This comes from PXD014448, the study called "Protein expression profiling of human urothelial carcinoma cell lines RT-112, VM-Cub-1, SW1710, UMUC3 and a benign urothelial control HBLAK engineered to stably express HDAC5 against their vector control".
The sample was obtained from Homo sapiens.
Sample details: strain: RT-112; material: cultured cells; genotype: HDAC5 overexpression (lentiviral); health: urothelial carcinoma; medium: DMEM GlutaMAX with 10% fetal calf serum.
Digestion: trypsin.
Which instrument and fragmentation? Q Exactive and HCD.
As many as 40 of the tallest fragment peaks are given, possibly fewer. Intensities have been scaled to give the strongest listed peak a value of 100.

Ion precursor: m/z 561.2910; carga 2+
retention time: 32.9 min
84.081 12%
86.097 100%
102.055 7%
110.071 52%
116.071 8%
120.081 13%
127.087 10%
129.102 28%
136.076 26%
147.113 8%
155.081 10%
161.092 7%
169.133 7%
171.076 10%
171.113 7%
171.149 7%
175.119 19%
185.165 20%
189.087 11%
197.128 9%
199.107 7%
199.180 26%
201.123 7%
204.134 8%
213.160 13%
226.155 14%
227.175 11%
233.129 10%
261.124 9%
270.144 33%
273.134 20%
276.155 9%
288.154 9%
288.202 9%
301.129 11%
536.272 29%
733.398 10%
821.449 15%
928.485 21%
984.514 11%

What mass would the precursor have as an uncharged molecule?
It comes to 1120.567 Da, via (m/z − 1.00728) × 2.

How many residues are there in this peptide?
Peptide length = 9 residues.

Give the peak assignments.
- imm. L/I, 86.097
- imm. E, 102.055
- imm. H, 110.071
- imm. F, 120.081
- imm. Y, 136.076
- int(LG), 171.113
- y1+, 175.119
- int(SL), 201.123
- a2+, 273.134
- y2+, 288.202
- b2+, 301.129
- y7+, 821.449
- y8+, 984.514

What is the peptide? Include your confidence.
HYFSLGEIR 99%

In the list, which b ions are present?
b2.

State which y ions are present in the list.
y1, y2, y7 and y8.

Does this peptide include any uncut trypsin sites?
Zero missed sites.

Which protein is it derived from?
Polypeptide N-acetylgalactosaminyltransferase 1 (GALNT1, Q10472), residues 427 to 435.